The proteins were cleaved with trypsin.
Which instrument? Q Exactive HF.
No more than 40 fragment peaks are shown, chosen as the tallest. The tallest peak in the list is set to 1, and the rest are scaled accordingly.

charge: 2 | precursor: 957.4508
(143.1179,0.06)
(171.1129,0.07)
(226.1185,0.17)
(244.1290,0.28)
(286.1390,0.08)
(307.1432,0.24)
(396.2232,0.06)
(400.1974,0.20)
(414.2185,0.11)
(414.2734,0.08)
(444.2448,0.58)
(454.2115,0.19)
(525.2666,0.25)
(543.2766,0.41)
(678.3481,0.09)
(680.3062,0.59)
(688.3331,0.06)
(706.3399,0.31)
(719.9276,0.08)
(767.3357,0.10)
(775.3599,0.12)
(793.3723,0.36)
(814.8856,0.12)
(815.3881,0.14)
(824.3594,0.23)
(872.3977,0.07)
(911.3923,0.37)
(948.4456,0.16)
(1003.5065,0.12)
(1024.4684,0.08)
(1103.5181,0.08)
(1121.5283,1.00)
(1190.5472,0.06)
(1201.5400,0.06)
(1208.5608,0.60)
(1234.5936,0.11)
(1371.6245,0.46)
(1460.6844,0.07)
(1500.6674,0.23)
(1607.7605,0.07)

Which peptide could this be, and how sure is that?
GLDKEYSPISGSPEFC(+57.02)K
Match confidence: 99%

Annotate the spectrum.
{"1121.5283": "y10", "1208.5608": "y11", "680.3062": "y5", "1371.6245": "y12", "543.2766": "b5", "911.3923": "y8", "793.3723": "b7", "706.3399": "b6", "244.1290": "internal DK", "525.2666": "b5-H2O", "307.1432": "y2", "1500.6674": "y13", "824.3594": "y7", "454.2115": "y3", "948.4456": "precursor-H2O(2+)", "815.3881": "y14(2+) M+1", "1003.5065": "b9", "814.8856": "y14(2+)", "775.3599": "b7-H2O", "1234.5936": "b12", "767.3357": "y6", "678.3481": "a6", "1103.5181": "y10-H2O", "1024.4684": "y9", "286.1390": "b3", "1460.6844": "b14", "1607.7605": "b15", "872.3977": "y15(2+)", "171.1129": "b2", "1190.5472": "y11-H2O", "396.2232": "b4-H2O", "688.3331": "b6-H2O", "143.1179": "a2"}